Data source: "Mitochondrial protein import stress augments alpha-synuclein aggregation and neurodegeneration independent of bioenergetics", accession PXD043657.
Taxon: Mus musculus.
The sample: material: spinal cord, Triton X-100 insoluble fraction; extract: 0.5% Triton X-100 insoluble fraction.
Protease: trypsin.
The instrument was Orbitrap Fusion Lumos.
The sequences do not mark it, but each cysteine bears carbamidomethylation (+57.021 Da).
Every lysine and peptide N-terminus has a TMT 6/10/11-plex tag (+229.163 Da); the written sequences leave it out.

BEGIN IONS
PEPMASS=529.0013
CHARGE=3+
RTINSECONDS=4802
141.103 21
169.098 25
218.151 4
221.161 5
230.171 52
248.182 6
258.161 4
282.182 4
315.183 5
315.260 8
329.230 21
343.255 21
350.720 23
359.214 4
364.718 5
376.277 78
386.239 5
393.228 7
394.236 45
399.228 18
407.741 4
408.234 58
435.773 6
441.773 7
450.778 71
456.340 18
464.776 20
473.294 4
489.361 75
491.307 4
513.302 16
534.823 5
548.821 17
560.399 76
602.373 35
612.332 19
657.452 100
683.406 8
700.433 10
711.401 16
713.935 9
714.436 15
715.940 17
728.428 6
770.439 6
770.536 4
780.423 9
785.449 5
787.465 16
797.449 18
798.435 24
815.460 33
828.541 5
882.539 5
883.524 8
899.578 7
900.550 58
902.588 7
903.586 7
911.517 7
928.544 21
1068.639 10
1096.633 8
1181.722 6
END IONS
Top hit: ERGGVSLPALK
Assignment confidence: 99%
PTMs: only the fixed ones | Elemental formula: C65[13C]8H127N17[15N]2O19 | Calculated monoisotopic mass: 1583.9765 Da | Explained intensity: 68% | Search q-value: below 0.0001 | Precursor neutral mass: 1583.982 Da
What each peak is: 141.10 int(PA-CO) | 169.10 int(PA) | 230.17 cleaved tag | 258.16 b2^2 | 282.18 int(LPA) | 315.18 b4^2 | 329.23 y4^2 | 359.21 b1 | 364.72 b5^2 | 376.28 y1 | 399.23 b6-H2O^2 | 408.23 b6^2 | 464.78 b7^2 | 489.36 y2 | 513.30 b8^2 | 548.82 b9^2 | 560.40 y3 | 612.33 b4-NH3 | 657.45 y4 | 700.43 a5 | 711.40 b5-NH3 | 728.43 b5 | 770.54 y5 | 787.47 a6 | 797.45 b6-H2O | 798.44 b6-NH3 | 815.46 b6 | 900.55 a7 | 911.52 b7-NH3 | 928.54 b7 | 1068.64 a9 | 1096.63 b9